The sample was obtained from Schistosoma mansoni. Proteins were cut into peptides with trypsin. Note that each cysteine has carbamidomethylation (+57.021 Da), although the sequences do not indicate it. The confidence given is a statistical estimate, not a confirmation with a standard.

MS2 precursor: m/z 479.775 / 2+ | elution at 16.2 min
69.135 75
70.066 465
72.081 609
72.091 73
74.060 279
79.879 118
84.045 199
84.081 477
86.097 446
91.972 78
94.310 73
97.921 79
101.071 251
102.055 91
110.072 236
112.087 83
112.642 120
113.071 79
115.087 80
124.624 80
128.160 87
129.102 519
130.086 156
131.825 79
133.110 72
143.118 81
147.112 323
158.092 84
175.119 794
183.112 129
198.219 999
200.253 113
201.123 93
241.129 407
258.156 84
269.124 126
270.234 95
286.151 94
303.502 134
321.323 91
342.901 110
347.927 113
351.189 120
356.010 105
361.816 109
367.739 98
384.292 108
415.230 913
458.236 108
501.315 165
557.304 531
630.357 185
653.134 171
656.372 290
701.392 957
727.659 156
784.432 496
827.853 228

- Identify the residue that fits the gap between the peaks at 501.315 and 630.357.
  Difference 129.042, in line with glutamate (E) (residue mass 129.043).

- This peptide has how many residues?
  Length: 8 residues.

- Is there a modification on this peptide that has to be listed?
  None.

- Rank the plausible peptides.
  TRAEVVQR, probability 99%

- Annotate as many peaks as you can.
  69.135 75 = none
70.066 465 = none
72.081 609 = imm V
72.091 73 = none
74.060 279 = a1
79.879 118 = none
84.045 199 = imm E-H2O
84.081 477 = none
86.097 446 = none
91.972 78 = none
94.310 73 = none
97.921 79 = none
101.071 251 = imm Q
102.055 91 = imm E
110.072 236 = none
112.087 83 = imm R-NH3
112.642 120 = none
113.071 79 = none
115.087 80 = none
124.624 80 = none
128.160 87 = none
129.102 519 = none
130.086 156 = none
131.825 79 = none
133.110 72 = none
143.118 81 = none
147.112 323 = none
158.092 84 = y1-NH3
175.119 794 = y1
183.112 129 = none
198.219 999 = none
200.253 113 = none
201.123 93 = none
241.129 407 = b2-NH3
258.156 84 = b2
269.124 126 = none
270.234 95 = none
286.151 94 = y2-NH3
303.502 134 = none
321.323 91 = none
342.901 110 = none
347.927 113 = none
351.189 120 = none
356.010 105 = none
361.816 109 = none
367.739 98 = none
384.292 108 = none
415.230 913 = none
458.236 108 = b4
501.315 165 = y4
557.304 531 = b5
630.357 185 = y5
653.134 171 = none
656.372 290 = b6
701.392 957 = y6
727.659 156 = none
784.432 496 = b7
827.853 228 = none

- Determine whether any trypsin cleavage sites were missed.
  It contains 1, located after R2.